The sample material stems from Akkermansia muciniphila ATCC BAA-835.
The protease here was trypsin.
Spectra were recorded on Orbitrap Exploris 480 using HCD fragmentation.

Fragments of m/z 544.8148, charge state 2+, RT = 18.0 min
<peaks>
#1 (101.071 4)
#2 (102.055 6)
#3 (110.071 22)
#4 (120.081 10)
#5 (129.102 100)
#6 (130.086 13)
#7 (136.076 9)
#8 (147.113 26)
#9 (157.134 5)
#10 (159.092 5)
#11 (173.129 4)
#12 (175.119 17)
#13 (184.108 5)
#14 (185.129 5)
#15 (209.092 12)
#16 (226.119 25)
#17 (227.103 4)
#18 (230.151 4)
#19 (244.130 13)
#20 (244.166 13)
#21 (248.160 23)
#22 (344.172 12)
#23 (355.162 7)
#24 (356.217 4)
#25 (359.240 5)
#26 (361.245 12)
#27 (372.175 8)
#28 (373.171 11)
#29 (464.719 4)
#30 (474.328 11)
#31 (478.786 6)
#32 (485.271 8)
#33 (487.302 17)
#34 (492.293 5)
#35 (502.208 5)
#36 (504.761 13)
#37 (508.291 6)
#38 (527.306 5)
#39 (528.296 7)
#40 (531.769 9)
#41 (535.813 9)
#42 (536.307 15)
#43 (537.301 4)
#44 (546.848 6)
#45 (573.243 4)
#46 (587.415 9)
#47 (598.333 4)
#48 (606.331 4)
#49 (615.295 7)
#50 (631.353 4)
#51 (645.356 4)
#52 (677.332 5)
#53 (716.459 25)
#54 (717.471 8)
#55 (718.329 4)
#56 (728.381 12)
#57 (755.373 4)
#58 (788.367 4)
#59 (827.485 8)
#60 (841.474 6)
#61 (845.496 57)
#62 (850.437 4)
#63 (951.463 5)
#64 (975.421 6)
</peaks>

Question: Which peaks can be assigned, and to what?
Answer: 147.113 is y1, 248.160 is y2, 361.245 is y3, 474.328 is y4, 587.415 is y5, 716.459 is y6, 845.496 is y7, 487.302 is y8++, 244.130 is b2, 373.171 is b3, 502.208 is b4, 615.295 is b5, 728.381 is b6, 841.474 is b7, 129.102 is y1-H2O, 130.086 is y1-NH3, 230.151 is y2-H2O, 827.485 is y7-H2O, 478.786 is y8-NH3++, 226.119 is b2-H2O, 227.103 is b2-NH3, 355.162 is b3-H2O, 535.813 is precursor-H2O++, 536.307 is precursor-NH3++, 356.217 is int EIL, 372.175 is int EEI, 102.055 is E immonium

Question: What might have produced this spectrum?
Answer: DKEEILLTK
Confidence in the match: 99%

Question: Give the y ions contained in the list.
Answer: y1, y2, y3, y4, y5, y6, y7 and y8.

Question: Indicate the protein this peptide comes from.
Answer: Uncharacterized protein (Amuc_0460, B2UNI6), residues 106 to 114.

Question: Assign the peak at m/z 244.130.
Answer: The ion b2 gives the peak at m/z 244.130; it corresponds to the first 2 residues (DK), charge 1+.